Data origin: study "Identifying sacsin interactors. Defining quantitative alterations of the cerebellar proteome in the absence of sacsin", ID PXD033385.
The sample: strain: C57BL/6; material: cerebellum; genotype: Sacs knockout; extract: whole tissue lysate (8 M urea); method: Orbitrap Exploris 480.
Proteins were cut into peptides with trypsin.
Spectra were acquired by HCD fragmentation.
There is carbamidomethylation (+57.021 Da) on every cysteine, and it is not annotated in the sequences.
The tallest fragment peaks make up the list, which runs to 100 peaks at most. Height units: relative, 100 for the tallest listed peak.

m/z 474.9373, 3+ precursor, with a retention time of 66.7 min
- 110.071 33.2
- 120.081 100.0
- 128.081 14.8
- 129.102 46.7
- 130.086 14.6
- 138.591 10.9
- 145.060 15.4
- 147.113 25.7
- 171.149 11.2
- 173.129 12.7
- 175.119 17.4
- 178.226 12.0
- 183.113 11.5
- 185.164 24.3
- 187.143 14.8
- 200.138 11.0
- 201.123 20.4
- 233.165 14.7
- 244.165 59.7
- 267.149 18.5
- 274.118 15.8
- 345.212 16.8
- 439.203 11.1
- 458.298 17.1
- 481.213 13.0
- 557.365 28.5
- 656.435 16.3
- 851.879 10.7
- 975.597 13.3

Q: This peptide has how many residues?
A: The peptide is 13 residues long.

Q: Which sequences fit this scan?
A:
  GSFFISQVVLTPK: very high, 99%

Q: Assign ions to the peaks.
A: Imm-F at 120.08; y2 at 244.17; y1-H2O at 129.10; y5 at 557.37; y1 at 147.11; IS internal at 201.12; y4 at 458.30; y3 at 345.21; y6 at 656.44; b3-H2O at 274.12; b2 at 145.06; y1-NH3 at 130.09; IS-CO internal at 173.13; IS-H2O internal at 183.11; b4 at 439.20

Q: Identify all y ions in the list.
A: y1, y2, y3, y4, y5 and y6.

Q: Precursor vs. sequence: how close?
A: Calculated m/z: 474.9379; error: -1.3 ppm.